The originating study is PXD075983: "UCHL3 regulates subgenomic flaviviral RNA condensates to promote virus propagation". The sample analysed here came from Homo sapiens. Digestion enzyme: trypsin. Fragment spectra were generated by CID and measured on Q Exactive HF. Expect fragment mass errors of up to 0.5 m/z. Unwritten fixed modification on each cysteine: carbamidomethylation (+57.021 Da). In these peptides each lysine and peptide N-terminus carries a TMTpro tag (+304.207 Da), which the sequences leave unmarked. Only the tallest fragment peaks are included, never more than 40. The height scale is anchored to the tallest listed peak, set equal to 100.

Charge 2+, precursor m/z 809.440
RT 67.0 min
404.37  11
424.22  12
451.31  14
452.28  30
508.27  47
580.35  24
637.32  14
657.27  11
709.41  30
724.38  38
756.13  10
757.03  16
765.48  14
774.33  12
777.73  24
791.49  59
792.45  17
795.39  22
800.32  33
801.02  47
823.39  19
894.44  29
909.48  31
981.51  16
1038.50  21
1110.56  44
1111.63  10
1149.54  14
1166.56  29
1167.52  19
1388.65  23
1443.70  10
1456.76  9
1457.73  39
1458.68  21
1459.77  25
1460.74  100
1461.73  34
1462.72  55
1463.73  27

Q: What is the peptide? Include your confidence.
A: FQENASEGK
Assignment confidence: 99%

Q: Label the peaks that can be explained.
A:
451.31,y1
508.27,y2
637.32,y3
724.38,y4
795.39,y5
909.48,y6
1038.50,y7
1166.56,y8
452.28,b1
580.35,b2
709.41,b3
823.39,b4
894.44,b5
981.51,b6
1110.56,b7
424.22,a1
1149.54,b8-H2O or y8-NH3
800.32,precursor-H2O²⁺
1111.63,b7 isotope